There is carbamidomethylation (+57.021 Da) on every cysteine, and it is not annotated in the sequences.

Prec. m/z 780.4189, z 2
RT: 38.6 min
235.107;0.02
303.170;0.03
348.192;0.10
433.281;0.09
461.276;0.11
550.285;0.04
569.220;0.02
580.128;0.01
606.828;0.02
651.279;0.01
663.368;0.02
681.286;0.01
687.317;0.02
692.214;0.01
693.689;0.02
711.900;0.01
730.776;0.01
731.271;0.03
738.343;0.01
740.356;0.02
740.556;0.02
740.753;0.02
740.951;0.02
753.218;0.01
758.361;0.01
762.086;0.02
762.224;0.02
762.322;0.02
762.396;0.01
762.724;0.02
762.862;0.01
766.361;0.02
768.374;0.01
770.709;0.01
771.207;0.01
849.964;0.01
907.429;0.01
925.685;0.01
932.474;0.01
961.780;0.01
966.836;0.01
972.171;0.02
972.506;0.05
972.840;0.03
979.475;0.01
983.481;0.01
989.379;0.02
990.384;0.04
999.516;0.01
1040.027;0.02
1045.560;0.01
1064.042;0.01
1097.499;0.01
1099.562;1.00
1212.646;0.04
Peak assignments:
mz,ion
1099.562,y10
550.285,y10^2+
1212.646,y11 +I
606.828,y11^2+
663.368,y12^2+ +L
235.107,b2 +YA
348.192,b3 +L
461.276,b4 +I
433.281,a4
Rank 1: YALIPEEQIIDGAK [60%]

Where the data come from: The biological material was derived from Staphylococcus aureus. Enzyme: trypsin. Acquisition: CID on LTQ Orbitrap.